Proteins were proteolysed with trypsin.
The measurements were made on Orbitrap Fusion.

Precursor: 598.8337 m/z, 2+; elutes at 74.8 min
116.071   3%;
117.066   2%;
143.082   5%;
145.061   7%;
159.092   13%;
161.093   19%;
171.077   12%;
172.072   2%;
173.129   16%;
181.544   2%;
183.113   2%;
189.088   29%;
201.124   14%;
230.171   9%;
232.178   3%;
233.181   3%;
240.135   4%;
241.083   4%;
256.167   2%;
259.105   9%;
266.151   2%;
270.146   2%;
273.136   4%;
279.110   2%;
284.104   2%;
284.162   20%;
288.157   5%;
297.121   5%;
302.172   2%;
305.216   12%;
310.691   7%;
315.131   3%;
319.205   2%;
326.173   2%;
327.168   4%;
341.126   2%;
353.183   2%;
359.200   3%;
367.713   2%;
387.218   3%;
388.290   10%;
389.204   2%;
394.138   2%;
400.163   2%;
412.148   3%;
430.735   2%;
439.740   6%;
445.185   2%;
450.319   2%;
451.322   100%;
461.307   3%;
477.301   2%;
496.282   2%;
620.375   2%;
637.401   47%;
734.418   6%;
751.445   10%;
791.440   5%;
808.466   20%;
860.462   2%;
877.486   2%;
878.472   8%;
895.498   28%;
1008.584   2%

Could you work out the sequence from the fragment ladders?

The precursor m/z of 598.8337 at charge 2+ translates to a neutral mass of 1195.653 Da.

With water plus a proton (19.018) as the starting point, the y ladder from the C-terminus reads:
y1 451.322: +432.304 = K(+304.21)
y2 637.401: +186.079 = W
y3 751.445: +114.044 = N
y4 808.466: +57.021 = G
y5 895.498: +87.032 = S
y6 1008.584: +113.086 = L/I
Subtract the last y ion from the whole peptide (MH+): 188.08 = possibly G + M, or S + T (order not shown)

b ions: N-terminus first, starting mass one proton (1.007):
b2 189.088: +188.081 = possibly G + M, or S + T (order not shown)
b3 302.172: +113.084 = L/I
b4 389.204: +87.032 = S

The steps fix {188.081}LSGNWK[TMTpro], where a mass stands for residues that they leave open. L is written for L/I.

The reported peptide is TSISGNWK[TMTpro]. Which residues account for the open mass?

188.081 Da is TS, whose residues add up to 188.080.
Calculated mass 1195.652 Da; observed 1195.653 Da.

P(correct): 0.99
Labelled peaks: y1 = 451.322; y2 = 637.401; y3 = 751.445; y4 = 808.466; y5 = 895.498; y6 = 1008.584; b2 = 189.088; b3 = 302.172; b4 = 389.204; y2-NH3 = 620.375; y3-NH3 = 734.418; y4-NH3 = 791.440; y5-H2O = 877.486; y5-NH3 = 878.472; y5-NH3++ = 439.740; y6-NH3++ = 496.282; b2-H2O = 171.077; b3-H2O = 284.162; a2 = 161.093; internal SG-CO = 117.066; internal SG = 145.061; internal GN = 172.072; internal SI-CO = 173.129; internal SI-H2O = 183.113; internal SI = 201.124; internal SGN = 259.105; internal SIS-H2O = 270.146; internal SIS = 288.157; internal SGNW = 445.185; W immonium = 159.092; tag ion = 305.216